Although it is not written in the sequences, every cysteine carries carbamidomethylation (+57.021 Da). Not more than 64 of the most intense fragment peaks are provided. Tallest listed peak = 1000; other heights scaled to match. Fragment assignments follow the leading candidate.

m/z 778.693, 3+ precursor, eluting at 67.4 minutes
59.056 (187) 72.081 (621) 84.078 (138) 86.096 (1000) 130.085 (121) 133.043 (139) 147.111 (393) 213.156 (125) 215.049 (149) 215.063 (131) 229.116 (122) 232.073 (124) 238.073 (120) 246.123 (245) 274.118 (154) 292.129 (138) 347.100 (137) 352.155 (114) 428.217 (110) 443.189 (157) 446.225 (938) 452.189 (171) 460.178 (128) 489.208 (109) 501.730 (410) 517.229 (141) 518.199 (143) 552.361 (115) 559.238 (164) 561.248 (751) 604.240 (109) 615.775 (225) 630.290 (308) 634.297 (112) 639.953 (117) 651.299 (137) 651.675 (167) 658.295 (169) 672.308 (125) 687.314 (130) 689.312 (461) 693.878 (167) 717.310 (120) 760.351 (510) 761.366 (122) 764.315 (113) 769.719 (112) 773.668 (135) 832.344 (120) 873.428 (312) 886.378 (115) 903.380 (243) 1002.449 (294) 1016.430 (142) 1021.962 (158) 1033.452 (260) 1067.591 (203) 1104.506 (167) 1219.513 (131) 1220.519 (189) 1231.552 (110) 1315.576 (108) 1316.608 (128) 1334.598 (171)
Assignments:
86.096  L/I immonium
446.225  y4
561.248  y5
72.081  V immonium
760.351  y7
689.312  y6
147.111  y1
873.428  y8
630.290  b5
1002.449  b9
1033.452  y9
246.123  a2
903.380  b8
1220.519  y11 isotope
658.295  y12-NH3^2
1104.506  y10
1021.962  y19-H2O^2
274.118  b2
1016.430  y9-NH3
517.229  y9^2
133.043  C(cam) immonium
347.100  internal DAC
1219.513  y11
232.073  internal AC
229.116  internal LD
130.085  y1-NH3
717.310  b6
832.344  b7
886.378  b8-NH3
428.217  y4-H2O
1315.576  y12-NH3
Match: LCDQISDAVLDACLAQDPDSK
Assignment confidence: confident
PTMs: only the fixed ones | Chemical formula: C95H156N26O38S2 | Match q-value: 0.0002 | Protein match: S-adenosylmethionine synthase (L484_013867, W9QYE6) | Location: 19-39 | Precursor neutral mass: 2333.057 Da | Order not fixed by the main ion series: L1-C2, D3-I5, P18-S20

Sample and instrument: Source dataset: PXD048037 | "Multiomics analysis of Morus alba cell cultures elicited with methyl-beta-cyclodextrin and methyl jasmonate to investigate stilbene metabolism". The sample analysed here came from Morus alba. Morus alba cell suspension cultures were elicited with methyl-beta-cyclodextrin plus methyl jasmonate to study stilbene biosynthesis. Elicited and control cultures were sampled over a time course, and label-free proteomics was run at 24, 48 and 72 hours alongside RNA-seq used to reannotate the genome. Conditions of this sample: material: suspension culture cells; extract: total protein, phenol extraction, tryptic digest; treatment: control (unelicited); time: 24 h. Proteolytic enzyme: trypsin. The mass spectrometer used was 6550 iFunnel Q-TOF LC/MS, with CID as the fragmentation method.